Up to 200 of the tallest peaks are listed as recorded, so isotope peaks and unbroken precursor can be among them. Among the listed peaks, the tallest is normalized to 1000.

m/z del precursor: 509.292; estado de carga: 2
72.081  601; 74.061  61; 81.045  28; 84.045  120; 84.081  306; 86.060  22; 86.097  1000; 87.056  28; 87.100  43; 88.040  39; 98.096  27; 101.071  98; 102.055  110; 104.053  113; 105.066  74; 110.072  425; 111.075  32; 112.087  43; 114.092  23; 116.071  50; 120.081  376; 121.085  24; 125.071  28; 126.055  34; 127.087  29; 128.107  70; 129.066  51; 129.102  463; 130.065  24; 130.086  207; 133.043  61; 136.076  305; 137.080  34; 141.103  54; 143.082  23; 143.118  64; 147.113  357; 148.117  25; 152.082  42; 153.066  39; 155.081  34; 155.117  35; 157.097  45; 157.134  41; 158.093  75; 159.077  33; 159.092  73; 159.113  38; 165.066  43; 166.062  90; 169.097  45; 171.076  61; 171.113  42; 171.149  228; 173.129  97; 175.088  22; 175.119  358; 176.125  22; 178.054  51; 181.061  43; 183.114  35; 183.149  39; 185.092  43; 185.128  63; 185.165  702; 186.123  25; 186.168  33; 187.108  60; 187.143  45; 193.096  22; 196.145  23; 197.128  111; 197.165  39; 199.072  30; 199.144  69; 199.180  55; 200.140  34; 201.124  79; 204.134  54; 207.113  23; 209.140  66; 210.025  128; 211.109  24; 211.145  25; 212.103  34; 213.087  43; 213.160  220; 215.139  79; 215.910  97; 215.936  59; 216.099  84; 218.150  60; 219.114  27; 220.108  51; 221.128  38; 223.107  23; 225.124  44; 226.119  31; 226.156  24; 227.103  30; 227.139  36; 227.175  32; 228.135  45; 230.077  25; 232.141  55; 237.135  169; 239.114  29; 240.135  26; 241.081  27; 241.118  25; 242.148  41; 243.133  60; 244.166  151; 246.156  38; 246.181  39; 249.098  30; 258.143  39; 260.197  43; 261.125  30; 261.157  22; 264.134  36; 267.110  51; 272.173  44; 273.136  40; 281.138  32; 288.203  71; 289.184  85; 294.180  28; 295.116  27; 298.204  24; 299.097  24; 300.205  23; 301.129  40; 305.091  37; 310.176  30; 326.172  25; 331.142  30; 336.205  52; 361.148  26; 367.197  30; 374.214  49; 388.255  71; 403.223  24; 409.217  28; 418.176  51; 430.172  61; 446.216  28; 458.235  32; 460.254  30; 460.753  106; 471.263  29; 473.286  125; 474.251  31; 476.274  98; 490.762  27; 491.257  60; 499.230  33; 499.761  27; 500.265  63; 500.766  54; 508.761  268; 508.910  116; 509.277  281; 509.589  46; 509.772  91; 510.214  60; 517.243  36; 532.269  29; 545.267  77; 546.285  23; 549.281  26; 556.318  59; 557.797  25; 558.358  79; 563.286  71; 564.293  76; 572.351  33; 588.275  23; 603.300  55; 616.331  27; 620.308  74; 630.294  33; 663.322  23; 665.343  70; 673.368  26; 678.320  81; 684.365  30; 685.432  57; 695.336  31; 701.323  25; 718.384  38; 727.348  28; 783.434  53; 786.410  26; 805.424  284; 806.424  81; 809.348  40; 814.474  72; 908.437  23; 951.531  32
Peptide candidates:
* LVSC(+57.02)GLVAAK 99%
Modifications: carbamidomethylation on C4
Elemental formula: C44H80N12O13S
Calculated mass: 1016.5689 Da
Share of listed intensity explained: 33%
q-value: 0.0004
Stretches of unproven order: L1-V2
Fragment assignments: 86.097 = imm(L/I); 185.165 = a(2); 72.081 = imm(V); 129.102 = y(1)-H2O; 147.113 = y(1); 84.081 = imm(K-NH3); 805.424 = y(8); 213.160 = b(2); 130.086 = y(1)-NH3; 289.184 = y(3); 806.424 = y(8) isotope; 201.124 = y(2)-NH3; 558.358 = y(6); 388.255 = y(4); 133.043 = imm(C(cam)); 218.150 = y(2); 418.176 = internal SC(+57.02)GL; 87.100 = imm(L/I) isotope; 242.148 = internal VAA; 718.384 = y(7); 305.091 = internal SC(+57.02)G; 517.243 = b(5); 200.140 = y(2)-H2O; 186.168 = a(2) isotope; 499.230 = b(5)-H2O; 331.142 = internal C(+57.02)GL; 148.117 = y(1) isotope
Likely interfering peptide: VVSQYHELVVQAR (3+), giving 175.119 = y(1); 199.144 = b(2); 246.156 = y(2); 374.214 = y(3); 473.286 = y(4); 572.351 = y(5); 685.432 = y(6); 814.474 = y(7); 951.531 = y(8)

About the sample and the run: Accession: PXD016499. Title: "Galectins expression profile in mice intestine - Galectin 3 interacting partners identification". The sample analysed here came from Mus musculus. Proteolytic enzyme: trypsin. Which fragmentation method? HCD.